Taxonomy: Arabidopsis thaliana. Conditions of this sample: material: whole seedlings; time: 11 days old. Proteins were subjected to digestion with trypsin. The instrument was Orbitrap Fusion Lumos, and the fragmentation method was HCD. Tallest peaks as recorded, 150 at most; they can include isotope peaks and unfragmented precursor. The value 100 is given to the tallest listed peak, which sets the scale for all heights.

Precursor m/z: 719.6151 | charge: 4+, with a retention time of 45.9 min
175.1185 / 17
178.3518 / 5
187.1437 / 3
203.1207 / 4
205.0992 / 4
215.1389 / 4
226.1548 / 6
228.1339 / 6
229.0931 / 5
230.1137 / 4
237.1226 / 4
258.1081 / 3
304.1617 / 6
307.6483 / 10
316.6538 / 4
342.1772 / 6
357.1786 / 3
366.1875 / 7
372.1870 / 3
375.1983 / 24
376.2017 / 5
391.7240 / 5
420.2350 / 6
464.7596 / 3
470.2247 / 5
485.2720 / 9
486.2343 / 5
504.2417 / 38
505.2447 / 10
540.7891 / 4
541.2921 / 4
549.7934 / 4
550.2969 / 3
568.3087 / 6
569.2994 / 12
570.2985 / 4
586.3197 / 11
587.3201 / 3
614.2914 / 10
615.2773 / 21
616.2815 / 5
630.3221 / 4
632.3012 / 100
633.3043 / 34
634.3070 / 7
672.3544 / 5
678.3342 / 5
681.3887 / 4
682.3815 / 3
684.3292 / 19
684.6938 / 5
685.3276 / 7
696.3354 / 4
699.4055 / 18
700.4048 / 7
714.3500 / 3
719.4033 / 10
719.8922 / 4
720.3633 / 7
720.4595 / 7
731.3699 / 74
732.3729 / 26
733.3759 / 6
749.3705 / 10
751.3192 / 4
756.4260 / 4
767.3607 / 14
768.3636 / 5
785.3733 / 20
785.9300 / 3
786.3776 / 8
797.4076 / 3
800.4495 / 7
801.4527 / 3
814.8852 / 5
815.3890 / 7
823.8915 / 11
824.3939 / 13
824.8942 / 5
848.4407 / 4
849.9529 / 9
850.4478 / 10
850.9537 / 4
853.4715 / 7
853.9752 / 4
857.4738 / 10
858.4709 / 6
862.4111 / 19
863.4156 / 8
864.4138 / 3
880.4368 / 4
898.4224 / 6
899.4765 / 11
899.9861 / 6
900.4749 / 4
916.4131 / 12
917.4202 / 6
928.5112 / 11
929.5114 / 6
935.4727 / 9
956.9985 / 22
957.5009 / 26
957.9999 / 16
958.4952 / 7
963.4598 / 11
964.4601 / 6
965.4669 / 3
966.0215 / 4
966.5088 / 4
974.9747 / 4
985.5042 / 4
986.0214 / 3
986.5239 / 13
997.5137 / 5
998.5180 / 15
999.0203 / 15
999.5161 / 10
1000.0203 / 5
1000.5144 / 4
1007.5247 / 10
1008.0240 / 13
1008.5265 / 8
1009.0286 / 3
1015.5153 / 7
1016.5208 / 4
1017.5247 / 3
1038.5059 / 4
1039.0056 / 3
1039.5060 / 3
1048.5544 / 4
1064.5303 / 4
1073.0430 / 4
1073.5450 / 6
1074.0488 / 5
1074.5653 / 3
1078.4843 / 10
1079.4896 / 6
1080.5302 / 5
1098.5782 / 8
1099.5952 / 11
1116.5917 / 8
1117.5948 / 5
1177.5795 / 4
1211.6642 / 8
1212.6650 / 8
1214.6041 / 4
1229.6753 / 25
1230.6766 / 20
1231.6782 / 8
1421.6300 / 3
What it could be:
- KQDITITGASTLPKDEVDTMVQEAER: 99%
Mods: none; Monoisotopic mass: 2874.4281 Da; Precursor error: +1.1 ppm; Share of listed intensity explained: 75%; Order taken from the database: K1-D3, S10-T11, P13-K14, D15-E16
Assignments: 632.30 y5 | 731.37 y6 | 504.24 y4 | 633.30 y5 M+1 | 957.50 b18²⁺ M+1 | 732.37 y6 M+1 | 1229.68 b12 | 375.20 y3 | 957.00 b18²⁺ | 615.28 y5-NH3 | 1230.68 b12 M+1 | 862.41 y7 | 699.41 b6 | 175.12 y1 | 958.00 b18²⁺ M+2 | 998.52 b10-NH3 | 824.39 y14²⁺ M+1 | 1008.02 b19²⁺ M+1 | 569.30 b5-NH3 | 586.32 b5 | 928.51 b9 | 899.48 b17²⁺ | 823.89 y14²⁺ | 963.46 y8 | 1078.48 y9 | 614.29 y5-H2O | 857.47 b8 | 850.45 b16²⁺ M+1 | 307.65 y5-H2O²⁺ | 999.52 b10-NH3 M+1 | 1007.52 b19²⁺ | 505.24 y4 M+1 | 849.95 b16²⁺ | 485.27 b4 | 1211.66 b12-H2O | 1008.53 b19²⁺ M+2 | 863.42 y7 M+1 | 1231.68 b12 M+2 | 1212.67 b12-H2O M+1 | 1098.58 b11-H2O | 1116.59 b11 | 958.50 b18²⁺ M+3 | 800.45 b7 | 634.31 y5 M+2 | 700.40 b6 M+1 | 815.39 y14-H2O²⁺ M+1 | 366.19 y6²⁺ | 226.15 internal-PK | 1073.55 b20²⁺ M+1 | 929.51 b9 M+1 | 228.13 internal-VQ | 568.31 b5-H2O | 304.16 y2 | 899.99 b17²⁺ M+1 | 420.24 b8-H2O²⁺ | 858.47 b8 M+1 | 733.38 y6 M+2 | 1079.49 y9 M+1 | 964.46 y8 M+1 | 470.22 internal-PKDE | 824.89 y14²⁺ M+2 | 616.28 y5-NH3 M+1 | 814.89 y14-H2O²⁺ | 391.72 b7-H2O²⁺ | 486.23 y4-H2O | 1074.05 b20²⁺ M+2 | 1117.59 b11 M+1 | 376.20 y3 M+1 | 1038.51 y19²⁺ | 316.65 y5²⁺ | 850.95 b16²⁺ M+2 | 681.39 b6-H2O | 1073.04 b20²⁺ | 570.30 b5-NH3 M+1 | 549.79 b11-H2O²⁺ | 215.14 internal-IT | 880.44 y15²⁺ | 230.11 internal-TGA | 1064.53 b20-NH3²⁺ | 1000.51 b10-NH3 M+2 | 587.32 b5 M+1 | 682.38 b6-NH3 | 801.45 b7 M+1 | 464.76 b9²⁺ | 187.14 internal-IT-CO | 1421.63 y12 | 357.18 internal-QDI | 965.47 y8 M+2 | 1039.51 y19²⁺ M+2 | 1009.03 b19²⁺ M+3 | 714.35 y6-NH3 | 372.19 b3 | 550.30 b11-H2O²⁺ M+1 | 258.11 internal-QE | 864.41 y7 M+2 | 1039.01 y19²⁺ M+1